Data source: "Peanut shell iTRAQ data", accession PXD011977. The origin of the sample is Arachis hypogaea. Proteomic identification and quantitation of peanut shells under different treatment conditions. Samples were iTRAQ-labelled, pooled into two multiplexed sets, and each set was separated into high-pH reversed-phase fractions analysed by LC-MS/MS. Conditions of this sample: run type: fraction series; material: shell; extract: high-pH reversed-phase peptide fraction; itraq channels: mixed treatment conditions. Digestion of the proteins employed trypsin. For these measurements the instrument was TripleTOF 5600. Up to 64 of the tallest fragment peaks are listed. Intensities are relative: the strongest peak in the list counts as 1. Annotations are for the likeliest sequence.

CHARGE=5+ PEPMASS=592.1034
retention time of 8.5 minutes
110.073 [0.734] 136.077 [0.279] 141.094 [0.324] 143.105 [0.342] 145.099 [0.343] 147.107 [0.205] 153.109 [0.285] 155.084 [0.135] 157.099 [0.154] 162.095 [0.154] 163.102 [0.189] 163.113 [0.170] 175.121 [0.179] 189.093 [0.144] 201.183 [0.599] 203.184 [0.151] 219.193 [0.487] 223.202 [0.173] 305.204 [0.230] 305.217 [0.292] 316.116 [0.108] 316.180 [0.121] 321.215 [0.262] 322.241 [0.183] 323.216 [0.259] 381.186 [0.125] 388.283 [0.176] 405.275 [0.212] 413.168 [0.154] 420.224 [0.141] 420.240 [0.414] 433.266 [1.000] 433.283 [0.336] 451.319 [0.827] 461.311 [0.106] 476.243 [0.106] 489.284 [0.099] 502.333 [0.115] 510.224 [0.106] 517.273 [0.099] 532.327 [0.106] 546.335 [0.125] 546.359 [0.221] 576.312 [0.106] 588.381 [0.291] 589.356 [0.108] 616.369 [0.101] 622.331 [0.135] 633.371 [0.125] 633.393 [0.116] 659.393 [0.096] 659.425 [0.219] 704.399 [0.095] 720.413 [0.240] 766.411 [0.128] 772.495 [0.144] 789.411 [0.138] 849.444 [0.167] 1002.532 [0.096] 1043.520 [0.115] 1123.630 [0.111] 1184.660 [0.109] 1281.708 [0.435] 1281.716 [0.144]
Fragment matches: 110.073 (Imm-H); 316.116 (int(GEE)); 405.275 (a1); 413.168 (int(PGEE)); 433.266 (b1); 451.319 (y1); 510.224 (int(PPGEE)); 546.359 (b2); 588.381 (y2); 616.369 (b3-NH3); 633.393 (b3); 659.425 (y3); 720.413 (b4); 772.495 (y4); 1184.660 (y8); 1281.708 (y9)
Ranking:
#1 [+304.2054]-QISSEM[+15.9949]SC[+57.0215]K[+304.2054]PPGEEIAHK[+304.2054] (confident, 99%)
PTMs: an iTRAQ 8-plex tag on the N-terminus, oxidation on M6, carbamidomethylation on C8, an iTRAQ 8-plex tag on K9 and an iTRAQ 8-plex tag on K18; Elemental formula: C105[13C]21H210N33[15N]3O40S2; Theoretical neutral mass: 2955.5562 Da; Share of listed intensity explained: 35%; Bond coverage: 10 of 17; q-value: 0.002; Organism: Arachis hypogaea; Observed mass: 2955.481 Da; Order taken from the database: E5-K9, P11-E14